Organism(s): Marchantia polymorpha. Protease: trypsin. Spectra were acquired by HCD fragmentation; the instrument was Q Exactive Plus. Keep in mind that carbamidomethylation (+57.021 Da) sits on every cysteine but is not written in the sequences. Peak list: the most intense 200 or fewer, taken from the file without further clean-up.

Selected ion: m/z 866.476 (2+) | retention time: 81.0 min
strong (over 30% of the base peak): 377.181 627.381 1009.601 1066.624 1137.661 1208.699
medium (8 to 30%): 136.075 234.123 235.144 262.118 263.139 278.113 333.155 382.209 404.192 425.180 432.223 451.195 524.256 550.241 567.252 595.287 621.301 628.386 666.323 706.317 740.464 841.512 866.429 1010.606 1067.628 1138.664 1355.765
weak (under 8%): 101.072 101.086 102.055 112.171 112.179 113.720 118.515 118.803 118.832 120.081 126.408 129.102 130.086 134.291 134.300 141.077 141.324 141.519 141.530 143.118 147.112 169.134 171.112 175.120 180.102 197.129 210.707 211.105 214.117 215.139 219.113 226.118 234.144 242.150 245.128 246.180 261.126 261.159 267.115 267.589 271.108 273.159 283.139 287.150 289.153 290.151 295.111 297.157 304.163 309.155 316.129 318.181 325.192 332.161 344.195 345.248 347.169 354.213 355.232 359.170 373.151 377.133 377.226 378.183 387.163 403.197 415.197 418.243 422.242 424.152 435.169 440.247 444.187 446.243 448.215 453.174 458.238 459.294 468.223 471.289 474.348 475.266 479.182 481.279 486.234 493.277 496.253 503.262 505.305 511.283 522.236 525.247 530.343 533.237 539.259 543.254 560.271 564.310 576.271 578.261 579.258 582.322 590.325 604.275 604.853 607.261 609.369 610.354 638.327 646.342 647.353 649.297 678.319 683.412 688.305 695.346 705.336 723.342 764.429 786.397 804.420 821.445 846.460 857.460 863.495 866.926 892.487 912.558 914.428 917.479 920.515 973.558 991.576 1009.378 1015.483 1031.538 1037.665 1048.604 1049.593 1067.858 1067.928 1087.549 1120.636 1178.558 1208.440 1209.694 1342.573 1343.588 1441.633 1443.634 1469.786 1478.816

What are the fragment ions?
147.112 y1, 246.180 y2, 345.248 y3, 459.294 y4, 627.381 y6, 740.464 y7, 841.512 y8, 912.558 y9, 1009.601 y10, 505.305 y10++, 1066.624 y11, 1137.661 y12, 1208.699 y13, 604.853 y13++, 1355.765 y14, 263.139 b2, 377.181 b3, 524.256 b4, 595.287 b5, 666.323 b6, 723.342 b7, 129.102 y1-H2O, 130.086 y1-NH3, 610.354 y6-NH3, 1048.604 y11-H2O, 1049.593 y11-NH3, 1120.636 y12-NH3, 245.128 b2-H2O, 359.170 b3-H2O, 578.261 b5-NH3, 649.297 b6-NH3, 705.336 b7-H2O, 706.317 b7-NH3, 1087.549 b11-H2O, 235.144 a2, 496.253 a4, 638.327 a6, 695.346 a7, 857.460 precursor-H2O++, 197.129 internal TL-H2O, 214.117 internal NV, 215.139 internal TL, 219.113 internal FA, 226.118 internal AGP, 234.123 internal NF-CO, 262.118 internal NF, 278.113 internal YN, 283.139 internal PAN, 290.151 internal FAA, 297.157 internal AAGP, 333.155 internal NFA, 347.169 internal FAAG, 382.209 internal PANV, 404.192 internal NFAA, 425.180 internal YNF, 481.279 internal PANVV, 120.081 imm. F, 136.075 imm. Y, 378.183 b3 isotope, 628.386 y6 isotope, 1010.606 y10 isotope, 1067.628 y11 isotope, 1138.664 y12 isotope, 1209.694 y13 isotope

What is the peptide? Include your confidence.
VYNFAAGPATLPANVVK (confidence 99%)

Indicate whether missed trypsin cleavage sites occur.
Zero.

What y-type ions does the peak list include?
y1, y2, y3, y4, y6, y7, y8, y9, y10, y11, y12, y13 and y14.

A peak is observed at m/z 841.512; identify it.
m/z 841.512: y8, the last 8 residues (TLPANVVK), charge 1+.

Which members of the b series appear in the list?
b2, b3, b4, b5, b6 and b7.